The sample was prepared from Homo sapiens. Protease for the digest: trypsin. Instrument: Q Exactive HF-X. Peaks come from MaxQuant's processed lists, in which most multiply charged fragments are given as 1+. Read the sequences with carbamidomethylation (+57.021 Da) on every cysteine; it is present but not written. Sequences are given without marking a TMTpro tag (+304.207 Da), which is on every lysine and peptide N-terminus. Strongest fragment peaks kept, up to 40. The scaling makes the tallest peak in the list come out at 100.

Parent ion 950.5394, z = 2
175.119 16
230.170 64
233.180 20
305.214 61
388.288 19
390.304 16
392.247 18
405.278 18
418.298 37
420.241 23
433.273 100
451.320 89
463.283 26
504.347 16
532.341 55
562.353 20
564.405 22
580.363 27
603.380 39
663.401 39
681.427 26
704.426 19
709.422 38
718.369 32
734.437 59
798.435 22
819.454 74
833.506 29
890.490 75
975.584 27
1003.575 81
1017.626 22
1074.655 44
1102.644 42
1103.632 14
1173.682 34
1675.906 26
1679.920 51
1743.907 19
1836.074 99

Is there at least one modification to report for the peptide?
Yes, report oxidation on M10.

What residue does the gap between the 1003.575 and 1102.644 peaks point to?
Peak-to-peak difference 99.069; matches valine (V), residue mass 99.068.

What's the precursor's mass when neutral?
The neutral mass is 1899.064 Da, from (m/z − 1.00728) × 2.

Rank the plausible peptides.
QVATDALVAM(ox)EK
Reliability: 99%

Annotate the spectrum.
451.320  y1
580.363  y2
798.435  y4
433.273  b1
532.341  b2
603.380  b3
704.426  b4
819.454  b5
890.490  b6
1003.575  b7
1102.644  b8
1173.682  b9
562.353  y2-H2O
663.401  y3-CH4SO
734.437  y4-CH4SO
833.506  y5-CH4SO
1017.626  y7-CH4SO
405.278  a1
504.347  a2
975.584  a7
1074.655  a8
305.214  cleaved tag

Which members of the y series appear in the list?
y1, y2 and y4.

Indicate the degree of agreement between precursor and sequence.
By calculation the m/z is 950.5389, which means an error of +0.5 ppm.